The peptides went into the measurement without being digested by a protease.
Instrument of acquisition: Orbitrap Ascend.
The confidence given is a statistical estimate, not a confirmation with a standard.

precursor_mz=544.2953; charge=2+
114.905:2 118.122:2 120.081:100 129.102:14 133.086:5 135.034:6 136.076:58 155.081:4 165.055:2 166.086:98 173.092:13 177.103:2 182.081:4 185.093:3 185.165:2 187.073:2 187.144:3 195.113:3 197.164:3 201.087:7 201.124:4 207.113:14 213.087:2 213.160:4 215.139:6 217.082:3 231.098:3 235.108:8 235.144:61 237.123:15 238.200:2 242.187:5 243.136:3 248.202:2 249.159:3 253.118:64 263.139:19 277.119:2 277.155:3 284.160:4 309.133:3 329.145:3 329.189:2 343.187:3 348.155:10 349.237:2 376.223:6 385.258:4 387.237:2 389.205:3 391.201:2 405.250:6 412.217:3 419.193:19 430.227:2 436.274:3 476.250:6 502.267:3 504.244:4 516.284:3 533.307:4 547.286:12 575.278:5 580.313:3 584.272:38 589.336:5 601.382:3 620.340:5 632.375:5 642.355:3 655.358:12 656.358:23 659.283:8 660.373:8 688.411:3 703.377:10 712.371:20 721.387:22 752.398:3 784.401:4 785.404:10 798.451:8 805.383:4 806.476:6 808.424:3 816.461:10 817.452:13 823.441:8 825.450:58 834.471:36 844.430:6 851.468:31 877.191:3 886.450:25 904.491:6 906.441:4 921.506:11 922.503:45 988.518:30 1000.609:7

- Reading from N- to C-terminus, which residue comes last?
  Phenylalanine, written F.

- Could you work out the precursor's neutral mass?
  By the relation M = (m/z − 1.00728) × 2, M is 1086.576 Da.

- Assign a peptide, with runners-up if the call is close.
  VYLKPSYAF (high, 99%)

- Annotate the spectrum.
  F immonium 120.08, Y immonium 136.08, y1 166.09, internal-PS 185.09, internal-YA-CO 207.11, internal-YA 235.11, a2 235.14, y2 237.12, internal-LK 242.19, internal-YL-CO 249.16, b2 263.14, internal-YL 277.16, internal-PSY 348.16, b3 376.22, internal-PSYA 419.19, internal-KPSY 476.25, y5 584.27, y6 712.37, y7-NH3 808.42, y7 825.45, b7 851.47, b8-H2O 904.49, b8 922.50, y8 988.52
Probable co-eluting peptide: KYLQSTISF/2 at m/z 543.80, with y2 253.12, b3 405.25, b4 533.31, b5 620.34, b6 721.39, b7 834.47, b8 921.51